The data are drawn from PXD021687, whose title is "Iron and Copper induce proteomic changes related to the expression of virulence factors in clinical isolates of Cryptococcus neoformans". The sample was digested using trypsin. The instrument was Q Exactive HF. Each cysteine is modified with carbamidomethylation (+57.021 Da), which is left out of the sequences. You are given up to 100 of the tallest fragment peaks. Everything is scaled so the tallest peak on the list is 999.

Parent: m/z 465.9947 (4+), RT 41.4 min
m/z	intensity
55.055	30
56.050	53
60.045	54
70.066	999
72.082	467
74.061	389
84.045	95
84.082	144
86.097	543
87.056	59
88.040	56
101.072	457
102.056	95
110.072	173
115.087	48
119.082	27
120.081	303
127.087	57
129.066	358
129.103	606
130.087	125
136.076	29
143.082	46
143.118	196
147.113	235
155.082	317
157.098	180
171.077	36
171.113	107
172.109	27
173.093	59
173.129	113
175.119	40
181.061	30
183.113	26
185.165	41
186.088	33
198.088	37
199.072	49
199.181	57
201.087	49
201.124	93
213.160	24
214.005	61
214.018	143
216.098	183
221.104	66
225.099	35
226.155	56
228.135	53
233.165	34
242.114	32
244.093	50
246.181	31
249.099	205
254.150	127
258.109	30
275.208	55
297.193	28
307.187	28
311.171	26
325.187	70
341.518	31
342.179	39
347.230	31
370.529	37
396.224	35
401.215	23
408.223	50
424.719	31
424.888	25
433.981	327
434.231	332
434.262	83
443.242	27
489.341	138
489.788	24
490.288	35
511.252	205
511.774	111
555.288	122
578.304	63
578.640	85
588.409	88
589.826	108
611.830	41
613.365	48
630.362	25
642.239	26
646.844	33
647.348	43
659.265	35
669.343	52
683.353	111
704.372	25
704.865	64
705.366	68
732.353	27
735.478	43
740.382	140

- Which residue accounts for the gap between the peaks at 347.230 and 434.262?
  Observed difference: 87.032. Matching residue: serine (S). Residue mass: 87.032.

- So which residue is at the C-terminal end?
  K (lysine).

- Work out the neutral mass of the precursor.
  With 1.00728 as the proton mass, (m/z − 1.00728) × 4 = 1859.950 Da.

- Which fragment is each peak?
  147.113 [y1], 74.061 [y1++], 246.181 [y2], 347.230 [y3], 434.262 [y4], 443.242 [y8++], 511.774 [y9++], 341.518 [y9+++], 555.288 [y10++], 370.529 [y10+++], 611.830 [y11++], 408.223 [y11+++], 669.343 [y12++], 704.865 [y13++], 740.382 [y14++], 578.304 [y17+++], 433.981 [y17++++], 129.066 [b2], 129.103 [y1-H2O], 130.087 [y1-NH3], 101.072 [a2], 115.087 [internal AA-CO], 127.087 [internal PG-CO], 143.082 [internal AA], 143.118 [internal VA-CO], 155.082 [internal PG], 157.098 [internal GV], 171.113 [internal VA], 173.129 [internal IS-CO], 183.113 [internal IS-H2O], 198.088 [internal NT-H2O], 201.124 [internal IS], 216.098 [internal NT], 225.099 [internal SH], 228.135 [internal GVA], 254.150 [internal PGV], 258.109 [internal AAD], 325.187 [internal APGV], 396.224 [internal PGVAA], 511.252 [internal PGVAAD], 60.045 [imm. S], 70.066 [imm. P], 72.082 [imm. V], 84.082 [imm. K-NH3], 86.097 [imm. L/I], 87.056 [imm. N], 88.040 [imm. D], 110.072 [imm. H], 434.231 [y17++++ iso1], 578.640 [y17+++ iso1], 705.366 [y13++ iso1]

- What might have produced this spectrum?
  GAPGVAADISHVNTHSTVK
ID confidence: 0.99